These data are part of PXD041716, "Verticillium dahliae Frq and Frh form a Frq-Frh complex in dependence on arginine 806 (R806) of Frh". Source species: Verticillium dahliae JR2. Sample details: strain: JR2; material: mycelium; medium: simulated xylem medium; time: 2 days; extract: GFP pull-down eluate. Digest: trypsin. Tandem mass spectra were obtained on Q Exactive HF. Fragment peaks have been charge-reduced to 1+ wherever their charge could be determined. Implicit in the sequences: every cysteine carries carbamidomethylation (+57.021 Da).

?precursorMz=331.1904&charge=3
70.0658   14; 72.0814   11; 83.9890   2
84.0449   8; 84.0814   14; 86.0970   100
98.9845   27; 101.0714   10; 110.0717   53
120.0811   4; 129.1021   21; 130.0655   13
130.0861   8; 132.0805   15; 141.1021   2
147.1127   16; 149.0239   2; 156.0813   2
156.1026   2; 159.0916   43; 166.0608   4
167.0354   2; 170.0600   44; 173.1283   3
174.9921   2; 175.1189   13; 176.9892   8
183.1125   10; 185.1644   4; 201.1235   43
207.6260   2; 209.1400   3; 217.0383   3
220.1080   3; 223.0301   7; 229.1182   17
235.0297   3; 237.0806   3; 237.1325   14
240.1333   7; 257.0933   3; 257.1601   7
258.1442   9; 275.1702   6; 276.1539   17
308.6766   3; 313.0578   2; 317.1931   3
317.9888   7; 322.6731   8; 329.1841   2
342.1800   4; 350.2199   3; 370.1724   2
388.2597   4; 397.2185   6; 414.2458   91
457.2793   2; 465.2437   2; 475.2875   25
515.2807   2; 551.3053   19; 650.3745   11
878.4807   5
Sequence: LDIVHPAAR [probable, 90%]
Elemental formula: C44H74N14O12; Theoretical neutral mass: 990.5611 Da; Precursor error: -11.8 ppm; Bonds covered: 7 of 8; Protein: T-complex protein 1 subunit eta (BJF96_g4969, A0A2J8DBN1); Species: Verticillium dahliae; Measured neutral mass: 990.549 Da; Cleavage: one end was not made by the enzyme; Residues the ladder does not order: none
Fragment matches:
immonium L/I	86.0970
y4	414.2458
immonium H	110.0717
a2	201.1235
y5	551.3053
y5++	276.1539
b2	229.1182
immonium P	70.0658
internal VH	237.1325
y1	175.1189
y6	650.3745
immonium V	72.0814
internal PAA	240.1333
y4-NH3	397.2185
y8	878.4807
internal IVH	350.2199
y3	317.1931
internal VH-CO	209.1400
y4++	207.6260
internal DIVH	465.2437